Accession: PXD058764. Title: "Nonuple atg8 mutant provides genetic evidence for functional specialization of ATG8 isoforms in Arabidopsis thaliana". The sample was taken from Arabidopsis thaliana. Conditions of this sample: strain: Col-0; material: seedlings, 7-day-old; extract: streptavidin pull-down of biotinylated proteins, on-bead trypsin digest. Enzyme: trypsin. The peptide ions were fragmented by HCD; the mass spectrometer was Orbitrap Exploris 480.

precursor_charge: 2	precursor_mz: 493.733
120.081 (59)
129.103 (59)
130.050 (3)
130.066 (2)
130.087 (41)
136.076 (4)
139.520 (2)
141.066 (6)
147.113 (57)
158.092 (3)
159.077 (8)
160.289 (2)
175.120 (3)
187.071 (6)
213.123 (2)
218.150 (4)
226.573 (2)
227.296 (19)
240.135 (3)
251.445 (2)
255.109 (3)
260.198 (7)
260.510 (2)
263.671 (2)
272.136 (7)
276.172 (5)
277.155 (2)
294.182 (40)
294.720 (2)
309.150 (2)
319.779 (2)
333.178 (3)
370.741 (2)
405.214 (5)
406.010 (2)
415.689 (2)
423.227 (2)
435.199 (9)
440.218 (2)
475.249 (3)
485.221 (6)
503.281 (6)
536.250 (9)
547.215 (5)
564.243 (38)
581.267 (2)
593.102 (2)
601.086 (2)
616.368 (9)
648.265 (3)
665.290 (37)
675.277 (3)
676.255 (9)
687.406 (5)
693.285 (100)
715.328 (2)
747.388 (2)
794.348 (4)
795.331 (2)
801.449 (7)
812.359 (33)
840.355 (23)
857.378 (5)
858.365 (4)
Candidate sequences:
1. RDYEEFK (prob. 0.99)
PTMs: none | Formula: C44H63N11O15 | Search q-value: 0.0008 | Precursor neutral mass: 985.451 Da | Order not fixed by the main ion series: R1-D2
Ion assignments: [(120.081, "imm. F"), (129.103, "y1-H2O+"), (130.087, "y1-NH3+"), (136.076, "imm. Y"), (147.113, "y1+"), (255.109, "b2-NH3+"), (272.136, "b2+"), (276.172, "y2-H2O+"), (277.155, "y2-NH3+"), (294.182, "y2+"), (405.214, "y3-H2O+"), (423.227, "y3+"), (435.199, "b3+"), (485.221, "prec-NH3++"), (536.250, "a4+"), (547.215, "b4-NH3+"), (564.243, "b4+"), (665.290, "a5+"), (675.277, "b5-H2O+"), (676.255, "b5-NH3+"), (693.285, "b5+"), (715.328, "y5+"), (812.359, "a6+"), (840.355, "b6+")]